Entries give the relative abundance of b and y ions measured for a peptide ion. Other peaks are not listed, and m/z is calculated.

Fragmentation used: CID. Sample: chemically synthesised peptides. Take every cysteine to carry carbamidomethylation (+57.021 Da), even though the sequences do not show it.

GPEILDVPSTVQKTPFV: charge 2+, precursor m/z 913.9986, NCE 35
265.155 <6> = y2, 284.124 <14> = b3, 362.207 <185> = y3, 397.208 <25> = b4, 460.266 <1> = y8²⁺,
463.255 <43> = y4, 503.782 <1> = y9²⁺, 510.292 <35> = b5, 552.308 <4> = y10²⁺, 591.350 <78> = y5,
601.843 <5> = y11²⁺, 625.319 <74> = b6, 659.356 <4> = y12²⁺, 682.875 <4> = b13²⁺, 715.898 <10> = y13²⁺,
719.409 <76> = y6, 724.388 <433> = b7, 733.398 <32> = b14²⁺, 781.925 <38> = b15²⁺, 818.477 <35> = y7,
821.440 <35> = b8, 855.459 <186> = b16²⁺, 885.488 <7> = y16²⁺, 919.525 <12> = y8, 1006.557 <21> = y9,
1009.520 <26> = b10, 1103.609 <999> = y10, 1108.589 <69> = b11, 1202.678 <153> = y11, 1236.647 <67> = b12,
1317.705 <117> = y12, 1364.742 <74> = b13, 1430.789 <120> = y13, 1465.790 <454> = b14, 1543.873 <12> = y14,
1562.842 <1> = b15, 1672.916 <2> = y15, 1709.911 <1> = b16

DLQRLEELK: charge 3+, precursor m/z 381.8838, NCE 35
147.113 <12> = y1, 195.123 <1> = y3²⁺, 229.118 <165> = b2, 257.143 <32> = b4²⁺, 259.645 <11> = y4²⁺,
260.197 <49> = y2, 313.685 <23> = b5²⁺, 316.187 <11> = y5²⁺, 357.177 <15> = b3, 389.239 <34> = y3,
394.237 <187> = y6²⁺, 442.727 <26> = b7²⁺, 458.267 <999> = y7²⁺, 499.269 <5> = b8²⁺, 513.278 <16> = b4,
514.809 <16> = y8²⁺, 518.282 <66> = y4, 626.362 <6> = b5, 631.366 <19> = y5, 755.405 <3> = b6,
884.447 <3> = b7

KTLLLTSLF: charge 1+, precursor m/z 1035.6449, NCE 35
343.234 <8> = b3, 366.202 <2> = y3, 456.318 <35> = b4, 467.250 <6> = y4, 569.402 <125> = b5,
580.334 <6> = y5, 670.450 <110> = b6, 693.418 <9> = y6, 757.482 <179> = b7, 806.502 <14> = y7,
870.566 <999> = b8, 907.550 <5> = y8

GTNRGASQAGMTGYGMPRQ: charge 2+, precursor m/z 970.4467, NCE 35
273.119 <5> = b3, 400.230 <155> = y3, 422.207 <6> = b9²⁺, 429.220 <79> = b4, 450.718 <3> = b10²⁺,
486.242 <13> = b5, 531.271 <48> = y4, 549.247 <26> = y10²⁺, 557.279 <23> = b6, 584.766 <9> = y11²⁺,
588.292 <114> = y5, 595.273 <16> = b13²⁺, 644.311 <37> = b7, 692.311 <53> = y13²⁺, 705.315 <23> = b15²⁺,
727.829 <20> = y14²⁺, 751.356 <73> = y6, 756.340 <15> = y15²⁺, 770.835 <54> = b16²⁺, 772.370 <136> = b8,
808.377 <257> = y7, 819.362 <6> = b17²⁺, 834.391 <79> = y16²⁺, 843.407 <145> = b9, 891.412 <155> = y17²⁺,
897.412 <999> = b18²⁺, 900.428 <89> = b10, 909.425 <202> = y8, 941.936 <32> = y18²⁺, 1031.469 <133> = b11,
1040.465 <119> = y9, 1097.487 <351> = y10, 1132.516 <83> = b12, 1168.524 <390> = y11, 1189.538 <78> = b13,
1296.582 <162> = y12, 1352.601 <172> = b14, 1383.614 <205> = y13, 1409.623 <83> = b15, 1454.651 <57> = y14,
1511.673 <352> = y15, 1540.663 <492> = b16, 1637.716 <22> = b17, 1667.774 <3> = y16

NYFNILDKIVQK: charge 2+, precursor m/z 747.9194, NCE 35
275.171 <64> = y2, 278.114 <47> = b2, 374.240 <219> = y3, 422.269 <27> = y7²⁺, 425.182 <142> = b3,
487.324 <129> = y4, 539.225 <131> = b4, 561.303 <47> = b9²⁺, 609.366 <345> = y10²⁺, 610.837 <52> = b10²⁺,
615.419 <999> = y5, 652.309 <231> = b5, 674.867 <76> = b11²⁺, 690.898 <97> = y11²⁺, 730.446 <897> = y6,
765.393 <48> = b6, 843.530 <333> = y7, 880.420 <142> = b7, 956.614 <129> = y8, 1008.515 <121> = b8,
1070.657 <197> = y9, 1121.599 <161> = b9, 1217.725 <151> = y10, 1220.667 <231> = b10, 1348.726 <98> = b11,
1380.789 <9> = y11

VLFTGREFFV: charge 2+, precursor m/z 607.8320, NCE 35
213.160 <136> = b2, 265.155 <206> = y2, 349.187 <2> = y5²⁺, 360.228 <67> = b3, 402.224 <2> = b7²⁺,
412.223 <23> = y3, 428.222 <3> = y7²⁺, 461.276 <122> = b4, 475.758 <144> = b8²⁺, 501.756 <602> = y8²⁺,
518.297 <13> = b5, 549.293 <999> = b9²⁺, 558.298 <48> = y9²⁺, 674.398 <40> = b6, 697.367 <24> = y5,
754.388 <220> = y6, 803.441 <73> = b7, 855.436 <277> = y7, 950.509 <449> = b8, 1002.504 <579> = y8,
1097.578 <132> = b9, 1115.588 <18> = y9

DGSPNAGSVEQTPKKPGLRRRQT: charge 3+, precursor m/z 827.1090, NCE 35
248.124 <1> = y2, 260.088 <11> = b3, 357.140 <4> = b4, 404.225 <17> = y3, 415.259 <7> = y6²⁺,
443.770 <12> = y7²⁺, 471.183 <11> = b5, 492.297 <86> = y8²⁺, 542.221 <22> = b6, 556.344 <50> = y9²⁺,
560.326 <12> = y4, 599.242 <12> = b7, 620.391 <20> = y10²⁺, 668.918 <172> = y11²⁺, 686.274 <7> = b8,
716.427 <8> = y5, 719.442 <79> = y12²⁺, 783.471 <999> = y13²⁺, 785.342 <44> = b9, 797.397 <28> = b16²⁺,
829.511 <2> = y6, 847.992 <128> = y14²⁺, 882.450 <14> = b18²⁺, 886.533 <3> = y7, 897.526 <119> = y15²⁺,
914.385 <13> = b10, 941.042 <104> = y16²⁺, 969.553 <432> = y17²⁺, 983.586 <41> = y8, 1038.551 <12> = b20²⁺,
1042.444 <12> = b11, 1062.093 <95> = y19²⁺, 1111.681 <131> = y9, 1116.601 <11> = b21²⁺, 1143.491 <10> = b12,
1154.136 <7> = y21²⁺, 1180.631 <4> = b22²⁺, 1182.646 <1> = y22²⁺, 1239.776 <2> = y10, 1240.544 <5> = b13,
1496.734 <10> = b15, 1565.935 <1> = y13, 1593.787 <1> = b16, 1650.808 <1> = b17, 1763.892 <1> = b18

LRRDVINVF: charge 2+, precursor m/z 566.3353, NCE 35
166.086 <17> = y1, 265.155 <46> = y2, 270.192 <46> = b2, 271.164 <192> = b4²⁺, 320.698 <79> = b5²⁺,
377.240 <119> = b6²⁺, 379.198 <15> = y3, 426.294 <356> = b3, 431.743 <5> = y7²⁺, 434.262 <999> = b7²⁺,
483.796 <311> = b8²⁺, 509.793 <46> = y8²⁺, 541.320 <197> = b4, 591.350 <21> = y5, 640.389 <43> = b5,
706.377 <1> = y6, 753.473 <18> = b6, 862.478 <68> = y7, 867.516 <28> = b7, 966.584 <6> = b8,
1018.579 <1> = y8

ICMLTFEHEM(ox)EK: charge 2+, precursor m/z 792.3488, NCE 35
274.122 <395> = b2, 276.155 <98> = y2, 405.162 <448> = b3, 409.671 <40> = y6²⁺, 423.191 <164> = y3,
483.205 <140> = y7²⁺, 518.247 <136> = b4, 552.233 <423> = y4, 581.257 <35> = b9²⁺, 590.271 <285> = y9²⁺,
619.294 <162> = b5, 655.791 <652> = y10²⁺, 689.292 <609> = y5, 719.296 <446> = b11²⁺, 735.807 <999> = y11²⁺,
766.363 <250> = b6, 818.335 <333> = y6, 895.405 <55> = b7, 965.403 <668> = y7, 1032.464 <224> = b8,
1066.451 <899> = y8, 1161.507 <245> = b9, 1179.535 <475> = y9, 1308.542 <190> = b10, 1310.576 <530> = y10,
1437.585 <215> = b11, 1470.606 <21> = y11

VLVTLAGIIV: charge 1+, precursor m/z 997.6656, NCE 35
312.228 <3> = b3, 344.254 <5> = y3, 401.276 <7> = y4, 413.276 <7> = b4, 472.313 <21> = y5,
526.360 <237> = b5, 585.397 <13> = y6, 597.397 <33> = b6, 654.419 <71> = b7, 686.445 <9> = y7,
767.503 <301> = b8, 785.513 <18> = y8, 880.587 <670> = b9, 898.597 <999> = y9

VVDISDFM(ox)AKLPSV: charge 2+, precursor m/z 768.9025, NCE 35
302.171 <399> = y3, 314.171 <31> = b3, 381.215 <1> = y7²⁺, 415.255 <98> = y4, 427.255 <21> = b4,
512.263 <2> = y9²⁺, 514.287 <12> = b5, 543.350 <85> = y5, 555.779 <7> = y10²⁺, 561.779 <23> = b10²⁺,
612.321 <18> = y11²⁺, 614.387 <57> = y6, 618.321 <30> = b11²⁺, 629.314 <18> = b6, 666.847 <76> = b12²⁺,
669.834 <20> = y12²⁺, 710.363 <59> = b13²⁺, 719.368 <7> = y13²⁺, 761.423 <6> = y7, 776.383 <14> = b7,
908.491 <39> = y8, 923.418 <46> = b8, 994.455 <85> = b9, 1023.518 <46> = y9, 1110.550 <106> = y10,
1122.550 <191> = b10, 1223.634 <15> = y11, 1235.634 <999> = b11, 1332.687 <1> = b12, 1338.661 <28> = y12,
1419.719 <1> = b13, 1437.729 <1> = y13

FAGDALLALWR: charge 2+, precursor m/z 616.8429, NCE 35
175.119 <15> = y1, 219.113 <146> = b2, 276.134 <40> = b3, 361.198 <560> = y2, 386.247 <4> = y6²⁺,
391.161 <245> = b4, 421.766 <4> = y7²⁺, 462.198 <200> = b5, 474.282 <575> = y3, 479.279 <4> = y8²⁺,
507.790 <24> = y9²⁺, 543.309 <41> = y10²⁺, 545.319 <999> = y4, 575.282 <370> = b6, 658.404 <952> = y5,
688.366 <393> = b7, 759.404 <290> = b8, 771.488 <565> = y6, 842.525 <385> = y7, 872.488 <312> = b9,
957.552 <90> = y8, 1014.573 <628> = y9, 1058.567 <111> = b10, 1085.610 <64> = y10

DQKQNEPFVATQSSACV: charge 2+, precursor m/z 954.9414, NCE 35
278.117 <22> = y2, 349.154 <43> = y3, 372.188 <21> = b3, 436.186 <44> = y4, 494.230 <19> = b8²⁺,
500.246 <171> = b4, 523.218 <142> = y5, 579.283 <33> = b10²⁺, 614.289 <67> = b5, 651.277 <163> = y6,
737.352 <53> = b13²⁺, 743.332 <634> = b6, 752.324 <392> = y7, 780.868 <37> = b14²⁺, 816.387 <76> = b15²⁺,
823.361 <651> = y8, 833.399 <83> = y15²⁺, 840.385 <239> = b7, 896.402 <382> = b16²⁺, 897.428 <175> = y16²⁺,
922.430 <271> = y9, 987.453 <152> = b8, 1069.498 <153> = y10, 1086.521 <783> = b9, 1157.559 <401> = b10,
1166.551 <999> = y11, 1258.606 <85> = b11, 1295.594 <125> = y12, 1386.665 <167> = b12, 1409.637 <76> = y13,
1473.697 <55> = b13, 1537.695 <53> = y14, 1560.729 <55> = b14, 1631.766 <141> = b15, 1665.790 <9> = y15

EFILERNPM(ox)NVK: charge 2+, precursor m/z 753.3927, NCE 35
246.181 <98> = y2, 277.118 <301> = b2, 360.224 <137> = y3, 390.202 <205> = b3, 437.732 <75> = y7²⁺,
451.740 <15> = b7²⁺, 500.267 <106> = b8²⁺, 502.253 <166> = y8²⁺, 503.286 <73> = b4, 507.260 <64> = y4,
558.795 <206> = y9²⁺, 573.784 <110> = b9²⁺, 604.312 <525> = y5, 615.337 <812> = y10²⁺, 630.806 <342> = b10²⁺,
632.329 <255> = b5, 680.340 <999> = b11²⁺, 688.871 <543> = y11²⁺, 718.355 <466> = y6, 788.430 <267> = b6,
874.456 <484> = y7, 902.473 <607> = b7, 999.526 <105> = b8, 1003.499 <254> = y8, 1116.583 <285> = y9,
1146.561 <286> = b9, 1229.667 <492> = y10, 1260.604 <132> = b10, 1359.673 <537> = b11, 1376.735 <47> = y11